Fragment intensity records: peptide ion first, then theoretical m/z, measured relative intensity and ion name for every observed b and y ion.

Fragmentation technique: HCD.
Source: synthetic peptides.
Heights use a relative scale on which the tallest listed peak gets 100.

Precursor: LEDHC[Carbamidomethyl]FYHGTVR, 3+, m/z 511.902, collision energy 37
{432.257, 100} y4,
{569.315, 61} y5,
{1039.478, 54} y8,
{879.447, 44} y7,
{732.379, 37} y6,
{175.119, 32} y1,
{285.161, 26} y5++,
{588.772, 21} y9++,
{520.243, 17} y8++,
{375.235, 13} y3,
{646.285, 9} y10++,
{243.134, 9} b2,
{802.319, 9} b6,
{655.250, 8} b5,
{580.235, 6} b9++,
{710.807, 6} y11++,
{274.187, 5} y2,
{366.693, 5} y6++,
{495.220, 5} b4,
{440.227, 3} y7++,
{358.161, 3} b3,
{965.382, 3} b7

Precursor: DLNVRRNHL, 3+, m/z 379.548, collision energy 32
{454.762, 100} y7++,
{511.304, 24} y8++,
{397.741, 13} y6++,
{132.102, 12} y1,
{434.741, 10} b7++,
{377.720, 7} b6++,
{269.161, 6} y2,
{503.270, 6} b8++,
{229.118, 4} b2,
{868.475, 4} b7,
{348.207, 3} y5++,
{442.230, 2} b4,
{539.305, 2} y4,
{383.204, 2} y3,
{598.331, 1} b5,
{754.432, 1} b6

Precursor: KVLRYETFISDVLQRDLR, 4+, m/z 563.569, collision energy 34
{288.203, 100} y2,
{708.392, 71} y17+++,
{675.369, 48} y16+++,
{551.304, 39} y9++,
{450.275, 34} y7++,
{175.119, 26} y1,
{607.846, 22} y10++,
{681.380, 11} y11++,
{731.904, 10} y12++,
{519.293, 8} b8++,
{507.788, 6} y8++,
{637.674, 5} y15+++,
{1037.578, 4} b8,
{445.758, 3} b7++,
{789.462, 3} b6,
{687.390, 3} y5,
{403.230, 3} y3,
{676.864, 3} b11++,
{796.426, 3} y13++,
{890.509, 3} b7,
{228.171, 2} b2,
{280.169, 1} y4++